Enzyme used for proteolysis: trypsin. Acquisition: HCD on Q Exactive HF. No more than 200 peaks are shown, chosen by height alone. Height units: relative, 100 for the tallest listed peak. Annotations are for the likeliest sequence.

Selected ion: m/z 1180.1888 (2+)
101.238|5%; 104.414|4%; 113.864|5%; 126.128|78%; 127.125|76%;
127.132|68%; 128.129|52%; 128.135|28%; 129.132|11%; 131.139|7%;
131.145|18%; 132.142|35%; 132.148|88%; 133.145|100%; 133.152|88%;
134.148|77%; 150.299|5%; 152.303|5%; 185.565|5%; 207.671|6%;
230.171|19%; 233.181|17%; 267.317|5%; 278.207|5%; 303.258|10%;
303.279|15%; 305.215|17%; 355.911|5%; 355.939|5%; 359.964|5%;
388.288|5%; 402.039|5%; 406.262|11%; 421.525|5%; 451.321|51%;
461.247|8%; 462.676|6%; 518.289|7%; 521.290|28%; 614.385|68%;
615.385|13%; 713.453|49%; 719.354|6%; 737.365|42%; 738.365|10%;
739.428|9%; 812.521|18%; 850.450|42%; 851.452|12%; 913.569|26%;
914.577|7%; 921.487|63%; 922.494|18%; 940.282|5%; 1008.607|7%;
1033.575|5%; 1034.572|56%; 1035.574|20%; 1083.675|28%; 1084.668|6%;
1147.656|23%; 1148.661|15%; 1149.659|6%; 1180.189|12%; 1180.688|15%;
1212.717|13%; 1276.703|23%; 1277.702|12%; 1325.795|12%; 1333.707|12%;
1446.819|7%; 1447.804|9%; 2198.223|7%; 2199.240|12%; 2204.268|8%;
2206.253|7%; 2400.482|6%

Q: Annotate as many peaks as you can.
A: 451.321 y_1, 614.385 y_2, 713.453 y_3, 812.521 y_4, 913.569 y_5, 1083.675 y_7, 1212.717 y_8, 1325.795 y_9, 406.262 b_1, 521.290 b_2, 737.365 b_4, 850.450 b_5, 921.487 b_6, 1034.572 b_7, 1147.656 b_8, 1276.703 b_9, 719.354 b_4-18, 1180.189 prec(2+), 305.215 intact tag, 126.128 reporter, 127.125 reporter, 127.132 reporter, 128.129 reporter, 128.135 reporter, 129.132 reporter, 131.139 reporter, 131.145 reporter, 132.142 reporter, 132.148 reporter, 133.145 reporter, 133.152 reporter, 134.148 reporter, 615.385 y_2 iso1, 738.365 b_4 iso1, 851.452 b_5 iso1, 914.577 y_5 iso1, 922.494 b_6 iso1, 1035.574 b_7 iso1, 1148.661 b_8 iso1, 1149.659 b_8 iso2, 1180.688 prec(2+) iso1, 1277.702 b_9 iso1

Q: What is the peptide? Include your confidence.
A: (+304.21)-TDSEIALLEGLTVVYK(+304.21)
Match confidence: firm, 99%